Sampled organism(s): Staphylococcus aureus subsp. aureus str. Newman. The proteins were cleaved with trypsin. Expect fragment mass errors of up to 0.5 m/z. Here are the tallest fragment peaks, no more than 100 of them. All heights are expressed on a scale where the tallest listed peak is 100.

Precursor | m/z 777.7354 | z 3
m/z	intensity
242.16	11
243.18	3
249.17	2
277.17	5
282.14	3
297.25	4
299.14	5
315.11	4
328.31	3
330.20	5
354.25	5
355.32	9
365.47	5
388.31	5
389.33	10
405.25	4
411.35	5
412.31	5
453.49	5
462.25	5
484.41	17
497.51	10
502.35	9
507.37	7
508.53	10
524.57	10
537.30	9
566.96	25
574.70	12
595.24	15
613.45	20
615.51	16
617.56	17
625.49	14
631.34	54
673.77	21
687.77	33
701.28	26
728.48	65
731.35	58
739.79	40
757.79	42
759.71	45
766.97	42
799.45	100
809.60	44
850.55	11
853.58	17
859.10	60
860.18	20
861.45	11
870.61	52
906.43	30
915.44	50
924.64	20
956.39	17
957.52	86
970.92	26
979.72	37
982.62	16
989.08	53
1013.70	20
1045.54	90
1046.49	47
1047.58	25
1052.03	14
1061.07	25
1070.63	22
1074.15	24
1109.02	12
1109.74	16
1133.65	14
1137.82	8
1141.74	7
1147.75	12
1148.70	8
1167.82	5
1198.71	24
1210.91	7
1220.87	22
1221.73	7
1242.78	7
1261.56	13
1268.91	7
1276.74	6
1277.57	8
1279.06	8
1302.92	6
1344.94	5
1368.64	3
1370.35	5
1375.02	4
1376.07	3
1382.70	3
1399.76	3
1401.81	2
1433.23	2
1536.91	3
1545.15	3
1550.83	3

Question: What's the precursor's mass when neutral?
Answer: 2330.184 Da = 3 × (m/z − 1.00728).

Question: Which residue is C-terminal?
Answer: R, that is, arginine.

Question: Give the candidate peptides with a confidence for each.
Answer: VENK(+8.01)NEIAQVGAISAADEEIGR(+10.01)
Match probability: 0.99

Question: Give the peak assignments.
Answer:
m/z 242.16: y2
m/z 355.32: y3
m/z 484.41: y4
m/z 613.45: y5
m/z 728.48: y6
m/z 799.45: y7
m/z 870.61: y8
m/z 957.52: y9
m/z 1070.63: y10
m/z 1141.74: y11
m/z 1198.71: y12
m/z 1052.03: y20++
m/z 297.25: b5++
m/z 906.43: b8
m/z 1133.65: b10
m/z 1261.56: b12
m/z 631.34: b12++
m/z 687.77: b13++
m/z 731.35: b14++
m/z 766.97: b15++
m/z 924.64: b18++
m/z 989.08: b19++
m/z 1045.54: b20++
m/z 1074.15: b21++
m/z 462.25: b4-NH3
m/z 315.11: a3

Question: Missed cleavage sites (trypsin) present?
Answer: Missed cleavages: none.

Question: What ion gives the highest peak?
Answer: m/z 799.45 is y7: the last 7 residues (ADEEIGR), charge 1+.

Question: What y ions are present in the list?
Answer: y2, y3, y4, y5, y6, y7, y8, y9, y10, y11, y12 and y20.